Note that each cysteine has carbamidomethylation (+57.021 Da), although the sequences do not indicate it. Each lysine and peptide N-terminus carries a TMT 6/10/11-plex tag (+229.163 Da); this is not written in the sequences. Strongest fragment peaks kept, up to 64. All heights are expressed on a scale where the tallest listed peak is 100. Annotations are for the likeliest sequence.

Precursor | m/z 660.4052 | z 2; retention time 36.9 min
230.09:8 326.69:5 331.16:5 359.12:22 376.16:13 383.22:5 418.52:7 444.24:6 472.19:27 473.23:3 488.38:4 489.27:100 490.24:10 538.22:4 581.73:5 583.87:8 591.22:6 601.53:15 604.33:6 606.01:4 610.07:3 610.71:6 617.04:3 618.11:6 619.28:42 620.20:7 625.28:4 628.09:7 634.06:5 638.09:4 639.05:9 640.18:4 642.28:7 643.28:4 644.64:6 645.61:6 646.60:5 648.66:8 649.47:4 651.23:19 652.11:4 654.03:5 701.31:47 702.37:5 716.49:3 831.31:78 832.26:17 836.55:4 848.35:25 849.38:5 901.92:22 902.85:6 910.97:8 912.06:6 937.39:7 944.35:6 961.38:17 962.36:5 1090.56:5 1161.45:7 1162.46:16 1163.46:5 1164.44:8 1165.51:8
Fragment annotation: y1 (376.16) | y2 (489.27) | y3 (604.33) | y4 (701.31) | y5 (848.35) | y6 (961.38) | b1 (359.12) | b2 (472.19) | b3 (619.28) | b5 (831.31) | b6 (944.35) | a1 (331.16) | a2 (444.24) | a3 (591.22) | precursor-H2O(2+) (651.23) | b2+i (473.23) | y2+i (490.24) | b3+i (620.20) | y4+i (702.37) | b5+i (832.26) | y5+i (849.38) | y6+i (962.36)
Top hit: EIFPDIK
Est. probability: 0.99
PTMs: only the fixed ones
Chemical formula: C57[13C]8H104N10[15N]2O16
Intensity explained: 64%
Bond coverage: 6 of 6
Organism: Homo sapiens
Precursor neutral mass: 1318.796 Da

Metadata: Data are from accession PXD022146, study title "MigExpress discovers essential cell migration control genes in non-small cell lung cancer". Derived from Homo sapiens. Peptides were generated by digestion with trypsin. MS2 spectra: CID, acquired on Orbitrap Fusion Lumos. Low-resolution MS/MS; allow 0.5 m/z on fragment masses.